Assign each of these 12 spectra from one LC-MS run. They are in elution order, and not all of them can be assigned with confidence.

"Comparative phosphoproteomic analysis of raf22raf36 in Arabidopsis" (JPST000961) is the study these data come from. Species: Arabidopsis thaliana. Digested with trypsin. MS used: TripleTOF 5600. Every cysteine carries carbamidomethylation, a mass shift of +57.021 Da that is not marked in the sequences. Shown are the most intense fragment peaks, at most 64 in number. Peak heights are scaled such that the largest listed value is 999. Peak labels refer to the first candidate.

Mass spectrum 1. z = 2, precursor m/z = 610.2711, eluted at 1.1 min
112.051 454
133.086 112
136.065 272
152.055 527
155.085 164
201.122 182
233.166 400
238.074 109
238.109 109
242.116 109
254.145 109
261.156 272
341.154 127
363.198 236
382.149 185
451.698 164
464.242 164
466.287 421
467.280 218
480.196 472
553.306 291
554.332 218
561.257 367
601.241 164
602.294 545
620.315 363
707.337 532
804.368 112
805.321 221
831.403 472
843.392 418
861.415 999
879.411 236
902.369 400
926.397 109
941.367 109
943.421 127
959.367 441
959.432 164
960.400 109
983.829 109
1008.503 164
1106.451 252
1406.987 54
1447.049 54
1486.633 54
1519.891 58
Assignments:
mz,ion
363.198,y3
464.242,y4
805.321,y7
902.369,y8
959.367,y9
480.196,y9²⁺
1106.451,y10
261.156,b2
707.337,y7-H3PO4
861.415,y9-H3PO4
941.367,y9-H2O
233.166,a2
Shortlist:
1) IFGPSS(+79.97)STTSR | 0.35
2) IFGPSSS(+79.97)TTSR | 0.35
3) IFGPS(+79.97)SSTTSR | 0.25
The fragments leave the site open.

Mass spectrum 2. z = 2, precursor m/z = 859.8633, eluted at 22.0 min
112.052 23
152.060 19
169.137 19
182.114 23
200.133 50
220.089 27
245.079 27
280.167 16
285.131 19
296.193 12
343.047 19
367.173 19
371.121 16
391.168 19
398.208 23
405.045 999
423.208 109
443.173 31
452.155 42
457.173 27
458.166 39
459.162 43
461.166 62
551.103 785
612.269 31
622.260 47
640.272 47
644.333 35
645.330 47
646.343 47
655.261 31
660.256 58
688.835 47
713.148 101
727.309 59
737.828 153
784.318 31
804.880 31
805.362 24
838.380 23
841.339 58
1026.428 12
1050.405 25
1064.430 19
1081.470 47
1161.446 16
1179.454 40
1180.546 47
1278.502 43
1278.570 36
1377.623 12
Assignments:
mz,ion
457.173,y3
1050.405,y9
1179.454,y10
1278.502,y11
737.828,y13²⁺
245.079,b2
838.380,y8-H3PO4
1081.470,y10-H3PO4
1161.446,y10-H2O
1180.546,y11-H3PO4
688.835,y13-H3PO4²⁺
Shortlist:
1) DEPVVENGSTFSET(+79.97)K | 0.75
2) DEPVVENGSTFS(+79.97)ETK | 0.05
The fragments leave the site open.

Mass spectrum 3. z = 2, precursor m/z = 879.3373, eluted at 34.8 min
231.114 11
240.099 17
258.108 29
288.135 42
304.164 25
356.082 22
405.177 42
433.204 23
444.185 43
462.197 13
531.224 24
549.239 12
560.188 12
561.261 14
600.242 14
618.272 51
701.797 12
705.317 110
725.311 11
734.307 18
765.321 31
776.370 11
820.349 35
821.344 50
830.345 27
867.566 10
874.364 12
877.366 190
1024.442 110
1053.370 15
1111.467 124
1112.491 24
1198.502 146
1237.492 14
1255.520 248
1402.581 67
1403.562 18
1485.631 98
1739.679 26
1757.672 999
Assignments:
mz,ion
304.164,y2
433.204,y3
561.261,y4
618.272,y5
705.317,y6
820.349,y7
877.366,y8
1024.442,y9
1111.467,y10
1198.502,y11
1255.520,y12
1402.581,y13
701.797,y13²⁺
356.082,b3
1053.370,b10
1237.492,y12-H2O
1485.631,y14-H2O
258.108,b3-H3PO4
405.177,b4-H3PO4
462.197,b5-H3PO4
549.239,b6-H3PO4
830.345,prec-H3PO4²⁺
1757.672,prec
Shortlist:
1) S(+79.97)STFGSSFGDSGQEER | 0.40
2) SST(+79.97)FGSSFGDSGQEER | 0.35
3) SS(+79.97)TFGSSFGDSGQEER | 0.25
The fragments leave the site open.

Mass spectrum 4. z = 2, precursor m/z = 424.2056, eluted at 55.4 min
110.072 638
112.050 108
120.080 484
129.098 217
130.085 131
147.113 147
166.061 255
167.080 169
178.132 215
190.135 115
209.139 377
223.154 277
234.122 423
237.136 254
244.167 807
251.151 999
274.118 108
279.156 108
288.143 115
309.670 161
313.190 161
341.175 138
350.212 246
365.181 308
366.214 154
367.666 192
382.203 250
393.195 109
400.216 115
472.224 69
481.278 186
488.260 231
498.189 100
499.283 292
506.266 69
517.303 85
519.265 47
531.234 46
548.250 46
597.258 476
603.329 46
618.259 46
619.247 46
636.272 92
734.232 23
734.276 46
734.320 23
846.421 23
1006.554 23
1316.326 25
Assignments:
mz,ion
147.113,y1
244.167,y2
498.189,y4
597.258,y5
734.320,y6
367.666,y6²⁺
251.151,b2
350.212,b3
130.085,y1-NH3
313.190,y3-H3PO4
400.216,y4-H3PO4
499.283,y5-H3PO4
506.266,b5-H3PO4
603.329,b6-H3PO4
223.154,a2
209.139,int. HV-CO
237.136,int. HV
110.072,immonium H
Shortlist:
1) LHVSS(+79.97)PK | 0.90
2) LHVS(+79.97)SPK | 0.10
The fragments leave the site open.
Formula: C34H59N10O13P

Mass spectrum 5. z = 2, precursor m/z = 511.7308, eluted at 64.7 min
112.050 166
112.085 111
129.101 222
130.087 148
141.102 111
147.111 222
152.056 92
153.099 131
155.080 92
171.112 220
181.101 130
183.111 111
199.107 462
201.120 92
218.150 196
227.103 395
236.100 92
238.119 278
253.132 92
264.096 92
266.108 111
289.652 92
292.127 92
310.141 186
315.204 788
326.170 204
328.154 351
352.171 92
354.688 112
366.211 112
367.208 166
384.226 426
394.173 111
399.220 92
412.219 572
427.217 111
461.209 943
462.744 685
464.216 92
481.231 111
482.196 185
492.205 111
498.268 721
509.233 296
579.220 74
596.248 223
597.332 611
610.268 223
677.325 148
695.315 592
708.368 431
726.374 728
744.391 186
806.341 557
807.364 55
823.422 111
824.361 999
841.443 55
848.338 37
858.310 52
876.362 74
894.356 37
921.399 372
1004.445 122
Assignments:
mz,ion
147.111,y1
218.150,y2
315.204,y3
482.196,y4
596.248,y5
695.315,y6
824.361,y7
921.399,y8
461.209,y8²⁺
199.107,b2
328.154,b3
427.217,b4
876.362,b8
129.101,y1-H2O
130.087,y1-NH3
201.120,y2-NH3
384.226,y4-H3PO4
498.268,y5-H3PO4
579.220,y5-NH3
597.332,y6-H3PO4
726.374,y7-H3PO4
806.341,y7-H2O
823.422,y8-H3PO4
412.219,y8-H3PO4²⁺
181.101,b2-H2O
310.141,b3-H2O
171.112,a2
462.744,prec-H3PO4²⁺
227.103,int. PE
326.170,int. PEV
Shortlist:
1) TPEVNS(+79.97)PAK | 0.99
Formula: C40H68N11O18P

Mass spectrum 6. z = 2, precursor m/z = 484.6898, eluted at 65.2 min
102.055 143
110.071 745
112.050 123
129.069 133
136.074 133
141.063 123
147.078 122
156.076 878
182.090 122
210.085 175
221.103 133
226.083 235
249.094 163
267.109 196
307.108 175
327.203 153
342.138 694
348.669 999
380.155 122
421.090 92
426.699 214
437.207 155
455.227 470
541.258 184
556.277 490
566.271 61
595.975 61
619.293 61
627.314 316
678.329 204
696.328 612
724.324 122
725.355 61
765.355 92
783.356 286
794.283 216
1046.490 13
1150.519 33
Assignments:
mz,ion
156.076,y1
342.138,y3
455.227,y4
556.277,y5
627.314,y6
267.109,y2-H2O
696.328,y7-H3PO4
348.669,y7-H3PO4²⁺
783.356,y8-H3PO4
147.078,a2
102.055,immonium E
110.071,immonium H
Shortlist:
1) SSS(+79.97)ATLGEH | 0.75
2) SS(+79.97)SATLGEH | 0.10
3) S(+79.97)SSATLGEH | 0.10
The fragments leave the site open.

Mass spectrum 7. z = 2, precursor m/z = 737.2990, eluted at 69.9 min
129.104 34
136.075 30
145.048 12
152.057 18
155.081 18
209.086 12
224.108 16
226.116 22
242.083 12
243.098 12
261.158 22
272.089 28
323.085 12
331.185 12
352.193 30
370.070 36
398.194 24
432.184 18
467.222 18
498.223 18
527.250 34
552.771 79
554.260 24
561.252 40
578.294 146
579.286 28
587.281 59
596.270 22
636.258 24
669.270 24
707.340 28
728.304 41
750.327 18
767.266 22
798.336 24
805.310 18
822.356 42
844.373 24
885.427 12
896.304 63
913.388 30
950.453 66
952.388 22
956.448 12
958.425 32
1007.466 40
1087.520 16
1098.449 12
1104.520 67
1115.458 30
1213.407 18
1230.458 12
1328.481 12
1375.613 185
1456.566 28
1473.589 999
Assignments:
mz,ion
261.158,y2
578.294,y5
707.340,y6
822.356,y7
950.453,y8
1007.466,y9
1104.520,y10
552.771,y10²⁺
636.258,y11²⁺
370.070,b3
767.266,b7
896.304,b8
467.222,y8-NH3²⁺
1087.520,y10-NH3
587.281,y11-H3PO4²⁺
272.089,b3-H3PO4
554.260,b6-H3PO4
798.336,b8-H3PO4
952.388,b10-H3PO4
1115.458,b11-H3PO4
728.304,prec-H2O²⁺
1473.589,prec
527.250,int. PGKDE
136.075,immonium Y
Shortlist:
1) SDS(+79.97)PGKDEPGYNK | 0.95
Formula: C58H89N16O27P

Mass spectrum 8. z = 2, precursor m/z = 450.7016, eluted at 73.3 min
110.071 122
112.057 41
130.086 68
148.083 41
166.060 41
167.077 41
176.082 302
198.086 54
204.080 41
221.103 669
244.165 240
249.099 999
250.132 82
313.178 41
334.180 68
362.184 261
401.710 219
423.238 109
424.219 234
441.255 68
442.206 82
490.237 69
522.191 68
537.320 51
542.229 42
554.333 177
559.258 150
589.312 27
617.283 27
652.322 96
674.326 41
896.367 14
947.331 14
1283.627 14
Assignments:
mz,ion
244.165,y2
249.099,b2
362.184,b3
490.237,b4
130.086,y1-NH3
522.191,y4-NH3
554.333,y5-H3PO4
559.258,b5-H3PO4
221.103,a2
401.710,prec-H3PO4²⁺
110.071,immonium H
Shortlist:
1) (-17.03)-QHLQS(+79.97)PK | 0.98
Formula: C36H58N11O14P

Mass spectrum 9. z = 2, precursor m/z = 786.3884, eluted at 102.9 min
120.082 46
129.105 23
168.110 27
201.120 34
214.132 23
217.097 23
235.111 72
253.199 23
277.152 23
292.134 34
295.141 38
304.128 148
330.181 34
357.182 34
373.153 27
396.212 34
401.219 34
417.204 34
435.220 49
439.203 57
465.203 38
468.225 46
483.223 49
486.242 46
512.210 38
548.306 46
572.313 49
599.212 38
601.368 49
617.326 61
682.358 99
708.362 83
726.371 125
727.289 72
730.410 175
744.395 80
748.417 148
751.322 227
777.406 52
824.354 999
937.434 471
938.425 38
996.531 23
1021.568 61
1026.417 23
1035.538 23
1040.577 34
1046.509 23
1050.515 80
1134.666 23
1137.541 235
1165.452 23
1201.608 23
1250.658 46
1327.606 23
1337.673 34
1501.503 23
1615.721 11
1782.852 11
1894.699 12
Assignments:
mz,ion
512.210,y4
727.289,y6
824.354,y7
937.434,y8
1050.515,y9
1137.541,y10
1250.658,y11
1337.673,y12
235.111,b2
435.220,b4
748.417,b7
726.371,y7-H3PO4
217.097,b2-H2O
304.128,b3-H2O
417.204,b4-H2O
617.326,b6-H2O
730.410,b7-H2O
201.120,int. SL
120.082,immonium F
Shortlist:
1) FSSLSLLPSQTS(+79.97)PK | 0.80
2) FSSLSLLPSQT(+79.97)SPK | 0.15
The fragments leave the site open.

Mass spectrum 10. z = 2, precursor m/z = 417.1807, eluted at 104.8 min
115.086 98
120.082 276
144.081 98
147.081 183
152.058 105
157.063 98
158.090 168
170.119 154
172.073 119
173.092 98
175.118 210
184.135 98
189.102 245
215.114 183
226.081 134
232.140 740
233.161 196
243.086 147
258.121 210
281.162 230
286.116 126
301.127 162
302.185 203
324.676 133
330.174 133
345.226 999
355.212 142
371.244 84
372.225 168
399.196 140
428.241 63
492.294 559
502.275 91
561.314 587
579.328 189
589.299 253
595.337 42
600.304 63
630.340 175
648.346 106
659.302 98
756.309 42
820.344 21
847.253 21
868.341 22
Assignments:
mz,ion
175.118,y1
232.140,y2
345.226,y3
492.294,y4
659.302,y5
158.090,y1-NH3
215.114,y2-NH3
561.314,y5-H3PO4
281.162,y5-H3PO4²⁺
648.346,y6-H3PO4
324.676,y6-H3PO4²⁺
157.063,b2-H2O
120.082,immonium F
Shortlist:
1) SSS(+79.97)FIGR | 0.60
2) SS(+79.97)SFIGR | 0.25
3) S(+79.97)SSFIGR | 0.05
4) S(+79.97)SSFLGR | 0.05

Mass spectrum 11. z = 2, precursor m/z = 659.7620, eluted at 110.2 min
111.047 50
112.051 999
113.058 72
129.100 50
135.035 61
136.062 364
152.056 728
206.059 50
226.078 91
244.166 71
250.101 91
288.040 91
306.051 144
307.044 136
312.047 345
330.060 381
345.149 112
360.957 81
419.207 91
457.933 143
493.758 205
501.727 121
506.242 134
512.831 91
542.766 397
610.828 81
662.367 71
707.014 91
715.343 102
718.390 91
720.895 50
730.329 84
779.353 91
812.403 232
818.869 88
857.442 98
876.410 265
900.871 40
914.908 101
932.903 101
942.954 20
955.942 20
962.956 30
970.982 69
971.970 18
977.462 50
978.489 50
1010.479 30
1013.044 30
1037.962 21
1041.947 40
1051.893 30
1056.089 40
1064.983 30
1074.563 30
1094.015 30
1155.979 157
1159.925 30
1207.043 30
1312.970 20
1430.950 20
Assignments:
mz,ion
419.207,y3
506.242,y4
779.353,y6
876.410,y7
977.462,y8
Shortlist:
1) S(+79.97)SSTPCLSPM(+15.99)R | 0.50
2) SSS(+79.97)TPCLSPM(+15.99)R | 0.20
3) SS(+79.97)STPCLSPM(+15.99)R | 0.15
The fragments leave the site open.

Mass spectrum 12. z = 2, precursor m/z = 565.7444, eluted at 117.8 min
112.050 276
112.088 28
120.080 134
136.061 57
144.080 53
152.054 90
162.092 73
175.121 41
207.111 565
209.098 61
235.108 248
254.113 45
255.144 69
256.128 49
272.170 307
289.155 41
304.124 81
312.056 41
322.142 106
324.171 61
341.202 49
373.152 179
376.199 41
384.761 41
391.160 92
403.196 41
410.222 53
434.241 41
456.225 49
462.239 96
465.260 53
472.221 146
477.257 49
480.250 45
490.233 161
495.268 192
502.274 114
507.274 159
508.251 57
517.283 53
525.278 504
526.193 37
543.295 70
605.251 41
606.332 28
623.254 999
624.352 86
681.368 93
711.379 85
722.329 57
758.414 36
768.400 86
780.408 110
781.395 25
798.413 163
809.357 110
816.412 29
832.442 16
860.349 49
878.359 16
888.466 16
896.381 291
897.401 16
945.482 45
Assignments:
mz,ion
175.121,y1
272.170,y2
526.193,y4
623.254,y5
722.329,y6
809.357,y7
896.381,y8
235.108,b2
322.142,b3
255.144,y2-NH3
525.278,y5-H3PO4
605.251,y5-H2O
624.352,y6-H3PO4
711.379,y7-H3PO4
798.413,y8-H3PO4
878.359,y8-H2O
945.482,y9-H3PO4
304.124,b3-H2O
391.160,b4-H2O
490.233,b5-H2O
207.111,a2
112.088,immonium R-NH3
120.080,immonium F
Shortlist:
1) SFSSVPSS(+79.97)PR | 0.90
2) SFSSVPS(+79.97)SPR | 0.05
The fragments leave the site open.
Formula: C45H72N13O19P